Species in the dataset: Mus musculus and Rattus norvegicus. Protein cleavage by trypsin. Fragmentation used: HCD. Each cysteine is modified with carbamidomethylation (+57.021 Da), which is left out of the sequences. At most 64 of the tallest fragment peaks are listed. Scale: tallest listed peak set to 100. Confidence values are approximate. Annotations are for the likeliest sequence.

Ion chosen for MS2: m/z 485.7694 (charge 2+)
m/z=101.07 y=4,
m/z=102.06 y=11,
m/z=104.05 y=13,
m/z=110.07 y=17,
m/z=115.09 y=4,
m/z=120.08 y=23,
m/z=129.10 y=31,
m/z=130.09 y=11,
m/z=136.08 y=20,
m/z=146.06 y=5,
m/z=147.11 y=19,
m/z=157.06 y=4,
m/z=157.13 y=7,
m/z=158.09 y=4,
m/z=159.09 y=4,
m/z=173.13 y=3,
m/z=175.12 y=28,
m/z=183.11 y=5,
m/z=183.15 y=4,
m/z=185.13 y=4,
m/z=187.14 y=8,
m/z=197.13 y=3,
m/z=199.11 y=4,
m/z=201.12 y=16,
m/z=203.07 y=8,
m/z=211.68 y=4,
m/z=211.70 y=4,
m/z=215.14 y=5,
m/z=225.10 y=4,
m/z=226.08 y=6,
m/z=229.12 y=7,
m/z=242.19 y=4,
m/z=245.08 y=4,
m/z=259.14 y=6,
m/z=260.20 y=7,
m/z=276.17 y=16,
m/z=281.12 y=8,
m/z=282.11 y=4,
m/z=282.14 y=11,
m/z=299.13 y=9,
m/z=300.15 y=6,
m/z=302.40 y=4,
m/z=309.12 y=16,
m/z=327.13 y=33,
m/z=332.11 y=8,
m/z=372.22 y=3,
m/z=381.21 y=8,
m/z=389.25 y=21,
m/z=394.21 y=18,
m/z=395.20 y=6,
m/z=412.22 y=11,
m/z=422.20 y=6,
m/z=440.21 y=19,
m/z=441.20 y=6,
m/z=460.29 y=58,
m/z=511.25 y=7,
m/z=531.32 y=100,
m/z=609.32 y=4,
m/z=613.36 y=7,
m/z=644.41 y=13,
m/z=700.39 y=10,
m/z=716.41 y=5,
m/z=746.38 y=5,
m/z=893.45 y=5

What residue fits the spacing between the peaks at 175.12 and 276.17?
The match is threonine (T): gap 101.05, residue mass 101.05.

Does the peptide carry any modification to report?
Yes. On the peptide: cyclisation to pyroglutamate on the N-terminus.

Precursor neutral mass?
Neutral mass: 969.524 Da; formula: (m/z − 1.00728) × 2.

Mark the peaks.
{"immonium Q": 101.07, "LA-CO internal": 157.13, "y1-NH3": 158.09, "y1": 175.12, "LA internal": 185.13, "TL-CO internal": 187.14, "TL-H2O internal": 197.13, "TL internal": 215.14, "b2": 226.08, "y2-NH3": 259.14, "y2": 276.17, "a3": 299.13, "b3-H2O": 309.12, "b3": 327.13, "y3-NH3": 372.22, "y3": 389.25, "a4": 412.22, "b4-H2O": 422.20, "b4": 440.21, "y4": 460.29, "b5": 511.25, "y5": 531.32, "y6": 644.41}

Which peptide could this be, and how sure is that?
[Gln->pyro-Glu]-QNTLAALTR, firm

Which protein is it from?
Adenylate cyclase type 8 (Adcy8, P97490, Mus musculus), residues 634 to 642; the same sequence is also encoded elsewhere (other genes: 1).

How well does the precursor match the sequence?
-0.1 ppm, based on a calculated m/z of 485.7694.